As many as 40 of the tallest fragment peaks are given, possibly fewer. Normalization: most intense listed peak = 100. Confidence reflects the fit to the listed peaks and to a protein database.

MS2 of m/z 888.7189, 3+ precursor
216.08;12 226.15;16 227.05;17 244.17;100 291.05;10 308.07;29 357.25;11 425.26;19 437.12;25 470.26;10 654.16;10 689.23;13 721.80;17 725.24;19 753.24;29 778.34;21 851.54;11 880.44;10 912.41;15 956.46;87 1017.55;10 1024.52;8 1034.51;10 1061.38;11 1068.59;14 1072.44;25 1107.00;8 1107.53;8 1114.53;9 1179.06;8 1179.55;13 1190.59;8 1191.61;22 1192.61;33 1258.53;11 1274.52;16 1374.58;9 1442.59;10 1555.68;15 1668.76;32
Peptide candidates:
- C(cam)M(ox)EC(cam)GVPFC(cam)QSSHGC(cam)PLGNIIPK	90%
Molecular formula: C110H174N32O35S5
Calculated monoisotopic mass: 2663.1423 Da
Intensity explained: 50%
Precursor neutral mass: 2663.135 Da
Order not shown by the fragments: C1-M2, P7-H13, G14-C15, P16-I20, P22-K23
Peak assignments: 244.17 y2, 357.25 y3, 851.54 y8, 1068.59 y10, 956.46 y17(2+), 1034.51 y19(2+), 1114.53 y20(2+), 1179.06 y21(2+), 308.07 b2, 437.12 b3, 654.16 b5, 753.24 b6, 226.15 y2-H2O, 725.24 a6

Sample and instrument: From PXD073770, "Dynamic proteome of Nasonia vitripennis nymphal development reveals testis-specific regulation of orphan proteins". This one is from Nasonia vitripennis. Digestion was done with trypsin. The measurements were made on Q Exactive HF.